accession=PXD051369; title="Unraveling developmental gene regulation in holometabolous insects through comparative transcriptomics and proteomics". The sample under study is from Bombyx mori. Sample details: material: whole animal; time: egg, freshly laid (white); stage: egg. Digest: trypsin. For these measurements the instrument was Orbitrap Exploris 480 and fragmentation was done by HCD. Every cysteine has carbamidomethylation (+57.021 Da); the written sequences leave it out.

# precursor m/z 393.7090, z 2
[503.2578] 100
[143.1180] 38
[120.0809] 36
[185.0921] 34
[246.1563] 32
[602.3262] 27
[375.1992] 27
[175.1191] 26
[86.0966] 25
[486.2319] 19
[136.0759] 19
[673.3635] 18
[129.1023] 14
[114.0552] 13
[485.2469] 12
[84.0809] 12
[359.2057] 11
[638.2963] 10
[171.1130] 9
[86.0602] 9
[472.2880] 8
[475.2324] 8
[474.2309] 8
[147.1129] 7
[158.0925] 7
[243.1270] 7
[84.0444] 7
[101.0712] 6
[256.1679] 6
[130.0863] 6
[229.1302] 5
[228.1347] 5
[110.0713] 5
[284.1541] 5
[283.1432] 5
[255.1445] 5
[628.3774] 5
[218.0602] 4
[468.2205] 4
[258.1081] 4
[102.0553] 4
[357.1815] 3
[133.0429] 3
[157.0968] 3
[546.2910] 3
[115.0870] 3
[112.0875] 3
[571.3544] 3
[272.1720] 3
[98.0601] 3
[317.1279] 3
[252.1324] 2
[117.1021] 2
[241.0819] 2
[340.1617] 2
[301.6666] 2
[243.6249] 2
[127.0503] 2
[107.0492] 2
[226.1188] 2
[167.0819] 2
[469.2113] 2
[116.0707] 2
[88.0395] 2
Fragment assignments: y4 = 503.2578; internal-AV-28 = 143.1180; b2 = 185.0921; y2 = 246.1563; y5 = 602.3262; y3 = 375.1992; y1 = 175.1191; y4-17 = 486.2319; y6 = 673.3635; b1 = 114.0552; y4-18 = 485.2469; internal-AV = 171.1130; a1 = 86.0602; y1-17 = 158.0925; y4-18^2+ = 243.1270; E-18 immonium = 84.0444; Q immonium = 101.0712; a3 = 256.1679; y2-17 = 229.1302; internal-VQ = 228.1347; internal-QE = 258.1081; E immonium = 102.0553; a2 = 157.0968; R-17 immonium = 112.0875; y4^2+ = 252.1324; y5^2+ = 301.6666; b2-18 = 167.0819
Candidate: [+42.0106]-AAVQEAR
P(correct): 0.99
Next best: none close
PTMs: acetylation on the N-terminus
Theoretical neutral mass: 785.4032 Da
Precursor mass error: +0.4 ppm
Explained intensity: 64%
Backbone bonds with an ion: 6 of 6
Organism: Bombyx mori
Observed mass: 785.403 Da